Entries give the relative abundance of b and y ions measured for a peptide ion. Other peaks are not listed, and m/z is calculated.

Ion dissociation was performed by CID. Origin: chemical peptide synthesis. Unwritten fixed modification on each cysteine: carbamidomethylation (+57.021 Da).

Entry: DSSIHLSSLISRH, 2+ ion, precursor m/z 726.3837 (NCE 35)
203.066;1 b2,
290.098;2 b3,
312.178;4 y2,
327.166;1 b6 2+,
399.210;16 y3,
400.225;3 y7 2+,
403.182;2 b4,
414.198;1 b8 2+,
456.767;9 y8 2+,
512.294;25 y4,
525.296;44 y9 2+,
527.282;2 b10 2+,
540.241;30 b5,
581.838;8 y10 2+,
625.354;38 y11 2+,
625.378;38 y5,
648.849;32 b12 2+,
653.325;43 b6,
668.870;64 y12 2+,
712.410;42 y6,
740.357;10 b7,
799.442;100 y7,
827.389;6 b8,
912.526;75 y8,
940.473;10 b9,
1049.585;40 y9,
1053.557;14 b10,
1140.589;3 b11,
1162.669;1 y10,
1249.701;1 y11,
1296.691;23 b12,
1336.733;1 y12

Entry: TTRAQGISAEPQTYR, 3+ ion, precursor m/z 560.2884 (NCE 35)
175.119;1 y1,
180.106;1 b3 2+,
203.103;1 b2,
284.148;1 y4 2+,
332.674;54 y5 2+,
338.182;4 y2,
359.204;2 b3,
364.706;7 b7 2+,
397.196;4 y6 2+,
408.222;7 b8 2+,
430.241;2 b4,
432.714;9 y7 2+,
439.230;6 y3,
443.741;16 b9 2+,
476.230;15 y8 2+,
508.262;84 b10 2+,
532.772;4 y9 2+,
558.299;1 b5,
567.289;2 y4,
615.321;2 b6,
620.818;2 b12 2+,
625.312;1 y11 2+,
660.831;4 y12 2+,
664.341;100 y5,
671.341;2 b13 2+,
728.405;17 b7,
738.881;2 y13 2+,
752.873;3 b14 2+,
789.405;1 y14 2+,
793.384;14 y6,
815.437;5 b8,
864.421;6 y7,
886.474;3 b9,
951.453;12 y8,
1015.517;16 b10,
1064.537;1 y9,
1112.569;1 b11,
1121.559;1 y10

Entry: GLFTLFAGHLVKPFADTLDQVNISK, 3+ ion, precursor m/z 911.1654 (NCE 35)
318.181;2 b3,
347.229;3 y3,
402.217;1 y7 2+,
419.229;4 b4,
461.272;8 y4,
509.282;1 y9 2+,
529.295;1 b10 2+,
532.313;4 b5,
560.340;6 y5,
566.796;1 y10 2+,
578.829;1 b11 2+,
642.877;1 b12 2+,
675.849;1 y12 2+,
679.381;2 b6,
688.399;17 y6,
691.403;3 b13 2+,
724.375;50 y13 2+,
750.419;5 b7,
764.937;4 b14 2+,
788.422;46 y14 2+,
803.426;24 y7,
807.440;2 b8,
837.957;11 y15 2+,
857.969;24 b16 2+,
894.499;13 y16 2+,
916.510;6 y8,
944.499;11 b9,
963.028;16 y17 2+,
965.035;9 b18 2+,
991.539;60 y18 2+,
1017.557;27 y9,
1022.549;23 b19 2+,
1027.057;36 y19 2+,
1057.583;19 b10,
1086.578;8 b20 2+,
1100.592;85 y20 2+,
1132.584;24 y10,
1136.112;17 b21 2+,
1156.651;100 b11,
1203.622;16 y11,
1207.658;23 y22 2+,
1249.676;20 b23 2+,
1281.192;10 y23 2+,
1284.746;39 b12,
1337.734;1 y24 2+,
1350.690;6 y12,
1447.743;46 y13,
1528.867;1 b14,
1575.838;3 y14,
1599.905;1 b15,
1674.906;2 y15,
1714.932;1 b16,
1787.990;1 y16,
1929.063;1 b18